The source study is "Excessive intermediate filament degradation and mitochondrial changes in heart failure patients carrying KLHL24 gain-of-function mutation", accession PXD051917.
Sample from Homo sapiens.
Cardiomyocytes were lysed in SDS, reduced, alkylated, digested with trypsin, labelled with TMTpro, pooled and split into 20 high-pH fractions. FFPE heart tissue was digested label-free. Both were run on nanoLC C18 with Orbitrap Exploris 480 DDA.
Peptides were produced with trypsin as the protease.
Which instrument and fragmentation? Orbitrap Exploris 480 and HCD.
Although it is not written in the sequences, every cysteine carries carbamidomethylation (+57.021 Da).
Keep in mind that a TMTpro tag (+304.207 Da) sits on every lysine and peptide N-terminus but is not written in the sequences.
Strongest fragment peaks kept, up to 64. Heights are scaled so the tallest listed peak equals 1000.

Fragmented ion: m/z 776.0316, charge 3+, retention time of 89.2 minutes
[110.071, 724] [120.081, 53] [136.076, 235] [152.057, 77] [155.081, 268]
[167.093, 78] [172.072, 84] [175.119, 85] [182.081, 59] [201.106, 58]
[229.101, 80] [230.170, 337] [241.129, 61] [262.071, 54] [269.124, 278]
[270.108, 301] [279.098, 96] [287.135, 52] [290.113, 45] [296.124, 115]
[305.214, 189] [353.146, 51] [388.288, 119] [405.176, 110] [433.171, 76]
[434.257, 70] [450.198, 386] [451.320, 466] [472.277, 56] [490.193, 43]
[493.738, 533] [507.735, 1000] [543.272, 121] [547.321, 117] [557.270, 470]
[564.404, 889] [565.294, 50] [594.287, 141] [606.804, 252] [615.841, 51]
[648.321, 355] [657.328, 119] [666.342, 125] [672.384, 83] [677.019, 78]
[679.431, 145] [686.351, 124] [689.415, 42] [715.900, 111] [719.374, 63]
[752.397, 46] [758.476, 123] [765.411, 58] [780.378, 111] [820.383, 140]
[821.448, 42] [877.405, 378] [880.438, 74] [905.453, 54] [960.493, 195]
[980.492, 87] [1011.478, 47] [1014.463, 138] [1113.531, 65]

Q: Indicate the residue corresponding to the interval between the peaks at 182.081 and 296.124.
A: The spacing of 114.043 matches asparagine (N), whose residue mass is 114.043.

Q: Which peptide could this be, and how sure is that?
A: ECPEGHVVTYTPMAPGNY, probability 0.99

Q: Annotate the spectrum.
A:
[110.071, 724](Imm-H) [120.081, 53](?) [136.076, 235](Imm-Y) [152.057, 77](?) [155.081, 268](PG internal)
[167.093, 78](?) [172.072, 84](GN internal) [175.119, 85](?) [182.081, 59](y1) [201.106, 58](PM-CO internal)
[229.101, 80](PM internal) [230.170, 337](?) [241.129, 61](?) [262.071, 54](?) [269.124, 278](PGN internal)
[270.108, 301](?) [279.098, 96](y2-NH3) [287.135, 52](?) [290.113, 45](?) [296.124, 115](y2)
[305.214, 189](intact tag) [353.146, 51](y3) [388.288, 119](?) [405.176, 110](?) [433.171, 76](y4-NH3)
[434.257, 70](b1) [450.198, 386](y4) [451.320, 466](?) [472.277, 56](?) [490.193, 43](?)
[493.738, 533](?) [507.735, 1000](b6^2) [543.272, 121](?) [547.321, 117](?) [557.270, 470](b7^2)
[564.404, 889](?) [565.294, 50](?) [594.287, 141](b2) [606.804, 252](b8^2) [615.841, 51](?)
[648.321, 355](b9-H2O^2) [657.328, 119](b9^2) [666.342, 125](?) [672.384, 83](?) [677.019, 78](?)
[679.431, 145](?) [686.351, 124](?) [689.415, 42](?) [715.900, 111](?) [719.374, 63](?)
[752.397, 46](?) [758.476, 123](?) [765.411, 58](?) [780.378, 111](b11-H2O^2) [820.383, 140](b4)
[821.448, 42](?) [877.405, 378](b5) [880.438, 74](?) [905.453, 54](?) [960.493, 195](?)
[980.492, 87](?) [1011.478, 47](?) [1014.463, 138](b6) [1113.531, 65](b7)

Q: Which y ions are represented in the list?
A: y1, y2, y3 and y4.